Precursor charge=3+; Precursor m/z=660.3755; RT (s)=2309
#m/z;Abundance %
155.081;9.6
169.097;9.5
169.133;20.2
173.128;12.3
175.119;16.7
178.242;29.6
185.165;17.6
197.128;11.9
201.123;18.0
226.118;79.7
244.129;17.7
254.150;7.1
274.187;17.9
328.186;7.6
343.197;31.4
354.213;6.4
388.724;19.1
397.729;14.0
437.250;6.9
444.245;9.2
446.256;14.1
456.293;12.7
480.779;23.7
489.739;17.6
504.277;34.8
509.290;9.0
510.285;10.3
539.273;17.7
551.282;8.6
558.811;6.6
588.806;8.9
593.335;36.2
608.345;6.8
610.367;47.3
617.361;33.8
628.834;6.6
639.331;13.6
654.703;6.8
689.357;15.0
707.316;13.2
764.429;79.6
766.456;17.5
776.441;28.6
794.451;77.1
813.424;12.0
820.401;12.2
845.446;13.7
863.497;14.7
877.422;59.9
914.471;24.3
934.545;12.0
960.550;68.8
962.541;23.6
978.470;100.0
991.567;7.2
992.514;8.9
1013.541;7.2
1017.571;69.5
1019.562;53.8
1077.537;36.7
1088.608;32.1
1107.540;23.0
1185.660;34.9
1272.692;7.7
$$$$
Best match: LRVSPGPSPAGPVFLTEVR
Assignment confidence: 99%
Modified residues: none; Molecular formula: C90H147N25O25; Matched intensity: 66%; Bond coverage: 13 of 18; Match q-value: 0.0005; Protein: Laminin subunit gamma-3 (LAMC3, Q9Y6N6); Position in protein: 637-655; Measured neutral mass: 1978.105 Da; Residues the ladder does not order: L1-S4, P5-G6, T16-E17
Labelled peaks: 226.118 PAG internal | 764.429 y6 | 794.451 b8 | 1017.571 y9 | 960.550 y8 | 1019.562 b11 | 610.367 b6 | 593.335 y11++ | 1185.660 y11 | 504.277 y4 | 617.361 y5 | 1088.608 y10 | 776.441 b8-H2O | 480.779 y8++ | 962.541 b10 | 169.133 PV-CO internal | 388.724 b8-H2O++ | 274.187 y2 | 244.129 y4-NH3++ | 766.456 a8 | 175.119 y1 | 863.497 y7 | 446.256 b9++ | 397.729 b8++ | 456.293 b4 | 934.545 a10 | 197.128 PV internal | 510.285 b11++ | 155.081 PG internal | 169.097 PA internal | 509.290 y9++ | 1272.692 y12 | 991.567 a11 | 254.150 GPV internal | 437.250 b9-H2O++ | 654.703 precursor-NH3+++ | 608.345 b13++ | 558.811 b12++ | 354.213 b7++

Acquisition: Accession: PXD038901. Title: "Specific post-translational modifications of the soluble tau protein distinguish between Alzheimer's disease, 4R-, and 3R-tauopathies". Species of origin: Homo sapiens. Experimental condition: material: post mortem brain cortex. Enzymatic digestion was performed using trypsin. Tandem mass spectra were obtained on Orbitrap Fusion Lumos by means of HCD fragmentation.